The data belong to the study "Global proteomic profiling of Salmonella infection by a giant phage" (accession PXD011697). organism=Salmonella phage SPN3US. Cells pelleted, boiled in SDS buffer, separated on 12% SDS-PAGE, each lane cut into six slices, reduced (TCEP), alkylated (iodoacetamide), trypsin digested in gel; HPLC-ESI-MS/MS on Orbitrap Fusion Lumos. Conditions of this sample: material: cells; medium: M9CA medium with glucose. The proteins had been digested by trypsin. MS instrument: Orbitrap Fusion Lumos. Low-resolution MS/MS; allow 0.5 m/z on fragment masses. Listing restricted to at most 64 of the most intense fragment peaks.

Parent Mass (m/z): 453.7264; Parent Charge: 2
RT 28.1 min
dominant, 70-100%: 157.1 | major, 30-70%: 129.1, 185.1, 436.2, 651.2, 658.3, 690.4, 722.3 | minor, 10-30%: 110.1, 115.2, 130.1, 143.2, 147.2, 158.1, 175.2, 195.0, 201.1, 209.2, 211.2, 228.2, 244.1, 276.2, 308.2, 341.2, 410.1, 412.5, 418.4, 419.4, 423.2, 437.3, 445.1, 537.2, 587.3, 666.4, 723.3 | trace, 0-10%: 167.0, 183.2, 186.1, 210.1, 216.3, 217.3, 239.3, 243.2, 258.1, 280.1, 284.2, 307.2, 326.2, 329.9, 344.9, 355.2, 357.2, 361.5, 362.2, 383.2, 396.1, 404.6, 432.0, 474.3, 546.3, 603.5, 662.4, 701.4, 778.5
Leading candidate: ALANNM[Oxidation]TR (99%)
Backbone bonds with an ion: 6 of 7
Observed mass: 905.438 Da
Annotated peaks: 157.1 (a(2) or y(1)-H2O); 167.0 (b(2)-H2O); 175.2 (y(1)); 185.1 (b(2)); 228.2 (a(3)); 258.1 (y(2)-H2O); 276.2 (y(2)); 326.2 (y(5)++); 423.2 (y(3)); 537.2 (y(4)); 651.2 (y(5)); 722.3 (y(6)); 723.3 (y(6) isotope)